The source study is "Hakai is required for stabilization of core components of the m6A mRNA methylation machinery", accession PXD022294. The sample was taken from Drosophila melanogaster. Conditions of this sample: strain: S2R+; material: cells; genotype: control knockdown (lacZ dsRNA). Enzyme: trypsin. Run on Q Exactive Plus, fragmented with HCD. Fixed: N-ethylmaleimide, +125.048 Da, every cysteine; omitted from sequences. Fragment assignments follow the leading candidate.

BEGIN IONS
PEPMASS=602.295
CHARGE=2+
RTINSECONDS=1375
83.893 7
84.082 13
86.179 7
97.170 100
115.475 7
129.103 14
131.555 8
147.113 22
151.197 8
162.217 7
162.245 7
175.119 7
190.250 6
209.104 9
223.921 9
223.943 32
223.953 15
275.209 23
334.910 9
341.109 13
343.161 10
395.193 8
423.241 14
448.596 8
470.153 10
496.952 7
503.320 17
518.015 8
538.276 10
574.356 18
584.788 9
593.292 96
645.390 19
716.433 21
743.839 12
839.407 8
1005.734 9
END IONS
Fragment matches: 84.082 (imm K-NH3); 129.103 (y1-H2O); 147.113 (y1); 275.209 (y2); 341.109 (b4-H2O); 343.161 (int. EAAA); 423.241 (y8++); 470.153 (b5-H2O); 503.320 (y4); 574.356 (y5); 593.292 (prec-H2O++); 645.390 (y6); 716.433 (y7)
Proposed peptides: {"EGGDEAAAVEKK": "confident"}
PTMs: none; Monoisotopic mass: 1202.5779 Da; Share of listed intensity explained: 48%; Bonds covered: 7 of 11; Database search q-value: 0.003; Source protein: A-kinase anchor protein 200 (Akap200, Q9VLL3); Position in protein: 52-63; Organism: Drosophila melanogaster; Observed mass: 1202.575 Da; Residues whose order the peaks leave open: E1-D4, V9-E10